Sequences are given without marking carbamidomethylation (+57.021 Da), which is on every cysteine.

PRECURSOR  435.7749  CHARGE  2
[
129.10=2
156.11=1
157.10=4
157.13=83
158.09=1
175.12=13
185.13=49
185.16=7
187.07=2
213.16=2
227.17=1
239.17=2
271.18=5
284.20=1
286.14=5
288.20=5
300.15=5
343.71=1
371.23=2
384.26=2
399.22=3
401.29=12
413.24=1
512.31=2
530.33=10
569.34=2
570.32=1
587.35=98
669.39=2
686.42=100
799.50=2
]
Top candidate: ALVGEIIR (99%)
Share of listed intensity explained: 99%
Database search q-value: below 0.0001
Residues the ladder does not order: none
Matched peaks: int(VG-CO) 129.10 | int(VG) 157.10 | a2 157.13 | y1-NH3 158.09 | y1 175.12 | b2 185.13 | int(LV-CO) 185.16 | int(GE) 187.07 | int(LV) 213.16 | int(II) 227.17 | y2-NH3 271.18 | b3 284.20 | int(VGE) 286.14 | y2 288.20 | int(GEI) 300.15 | y6++ 343.71 | y3-NH3 384.26 | int(LVGE) 399.22 | y3 401.29 | int(GEII) 413.24 | y4 530.33 | y5-H2O 569.34 | y5-NH3 570.32 | y5 587.35 | y6-NH3 669.39 | y6 686.42 | y7 799.50

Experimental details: The sample comes from Actinia fragacea. Sample details: material: nematocysts; extract: SDT buffer protein extract, trypsin digest. Protease: trypsin. Note that the instrument was Q Exactive HF.